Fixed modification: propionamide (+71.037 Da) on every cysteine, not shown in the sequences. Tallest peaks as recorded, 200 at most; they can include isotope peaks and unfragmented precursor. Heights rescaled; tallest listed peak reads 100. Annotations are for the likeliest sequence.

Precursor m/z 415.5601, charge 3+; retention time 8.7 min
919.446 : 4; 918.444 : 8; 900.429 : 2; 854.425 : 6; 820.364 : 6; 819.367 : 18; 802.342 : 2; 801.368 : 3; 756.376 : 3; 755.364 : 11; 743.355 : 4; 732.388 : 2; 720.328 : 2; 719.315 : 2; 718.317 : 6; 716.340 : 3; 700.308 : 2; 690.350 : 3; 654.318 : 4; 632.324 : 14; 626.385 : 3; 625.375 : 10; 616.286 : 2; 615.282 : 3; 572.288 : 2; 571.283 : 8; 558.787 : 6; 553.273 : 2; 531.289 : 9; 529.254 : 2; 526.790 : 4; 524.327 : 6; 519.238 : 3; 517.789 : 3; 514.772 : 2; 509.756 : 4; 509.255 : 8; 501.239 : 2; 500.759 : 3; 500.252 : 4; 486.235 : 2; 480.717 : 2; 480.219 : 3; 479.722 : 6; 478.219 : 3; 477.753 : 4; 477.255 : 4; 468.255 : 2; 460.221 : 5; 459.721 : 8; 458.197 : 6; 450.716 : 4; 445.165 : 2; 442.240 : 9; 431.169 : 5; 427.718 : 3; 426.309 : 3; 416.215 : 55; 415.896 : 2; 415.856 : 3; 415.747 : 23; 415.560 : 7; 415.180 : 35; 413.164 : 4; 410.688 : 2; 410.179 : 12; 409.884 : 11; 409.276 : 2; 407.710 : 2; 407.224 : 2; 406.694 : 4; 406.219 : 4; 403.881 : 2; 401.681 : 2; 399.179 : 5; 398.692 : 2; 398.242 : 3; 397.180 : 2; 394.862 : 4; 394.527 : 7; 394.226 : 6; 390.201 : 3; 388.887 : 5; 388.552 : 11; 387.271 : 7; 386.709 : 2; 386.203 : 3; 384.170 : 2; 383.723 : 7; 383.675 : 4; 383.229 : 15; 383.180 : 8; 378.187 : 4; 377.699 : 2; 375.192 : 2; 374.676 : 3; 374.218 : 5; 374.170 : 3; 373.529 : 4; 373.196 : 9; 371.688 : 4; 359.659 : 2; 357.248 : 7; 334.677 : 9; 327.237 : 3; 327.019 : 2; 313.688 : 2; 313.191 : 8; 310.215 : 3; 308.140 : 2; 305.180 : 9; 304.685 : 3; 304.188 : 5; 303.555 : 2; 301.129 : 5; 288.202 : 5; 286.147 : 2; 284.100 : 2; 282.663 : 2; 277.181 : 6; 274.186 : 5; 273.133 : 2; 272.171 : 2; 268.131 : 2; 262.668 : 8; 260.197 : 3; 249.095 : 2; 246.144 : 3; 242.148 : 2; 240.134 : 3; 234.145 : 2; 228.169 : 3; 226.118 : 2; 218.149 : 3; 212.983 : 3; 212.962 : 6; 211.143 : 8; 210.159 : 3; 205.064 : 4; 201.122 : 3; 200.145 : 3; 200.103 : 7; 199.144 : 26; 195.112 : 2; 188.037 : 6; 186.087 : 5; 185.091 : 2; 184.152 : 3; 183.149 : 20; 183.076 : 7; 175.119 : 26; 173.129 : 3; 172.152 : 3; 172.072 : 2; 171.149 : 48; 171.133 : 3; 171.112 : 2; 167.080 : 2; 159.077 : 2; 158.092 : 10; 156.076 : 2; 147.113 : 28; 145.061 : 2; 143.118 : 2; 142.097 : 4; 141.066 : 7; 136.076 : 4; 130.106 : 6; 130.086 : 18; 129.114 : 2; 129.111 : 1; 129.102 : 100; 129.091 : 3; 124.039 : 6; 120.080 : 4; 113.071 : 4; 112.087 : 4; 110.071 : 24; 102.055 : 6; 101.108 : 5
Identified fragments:
ion	m/z
y1	147.113
y2	218.149
y3	305.180
y4	442.240
y5	571.283
y5²⁺	286.147
y6	718.317
y6²⁺	359.659
y7	819.367
y8	918.444
y8²⁺	459.721
y9²⁺	509.255
y10²⁺	558.787
b2	228.169
b3	327.237
b4	426.309
y1-H2O	129.102
y1-NH3	130.086
y2-NH3	201.122
y5-H2O	553.273
y6-CH4SO	654.318
y6-H2O	700.308
y7-CH4SO	755.364
y7-NH3	802.342
y8-H2O	900.429
y8-CH4SO²⁺	427.718
y8-H2O²⁺	450.716
y9-CH4SO²⁺	477.255
y9-H2O²⁺	500.252
y10-CH4SO²⁺	526.790
b2-H2O	210.159
b2-NH3	211.143
b3-NH3	310.215
b4-NH3	409.276
a1	101.108
parent-CH4SO³⁺	394.226
parent-NH3³⁺	409.884
parent³⁺	415.560
imm. E	102.055
imm. H	110.071
parent³⁺ isotope	415.896
y8²⁺ isotope	460.221
y9-CH4SO²⁺ isotope	477.753
y9-H2O²⁺ isotope	500.759
y9²⁺ isotope	509.756
y5 isotope	572.288
y6 isotope	719.315
y7 isotope	820.364
y8 isotope	919.446
Possible sequences:
#1 KVVVTM(ox)EHSAK (confidence 99%)
Mods: oxidation on M6; Formula: C53H93N15O17S; Precursor mass error: -0.8 ppm; Backbone bonds with an ion: 10 of 10; Protein: Succinyl-CoA:3-ketoacid-coenzyme A transferase (OXCT1, A0A3Q1LIX4); Protein positions: 436-446; Precursor neutral mass: 1243.658 Da; Residues whose order the peaks leave open: none

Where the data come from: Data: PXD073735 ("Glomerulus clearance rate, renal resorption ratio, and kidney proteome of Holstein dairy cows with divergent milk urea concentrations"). Sample from Bos taurus. Sample details: strain: German Holstein; material: kidney cortex and medulla; medium: total mixed ration, 15% crude protein. Cleavage enzyme: trypsin. Acquisition instrument: Q Exactive HF.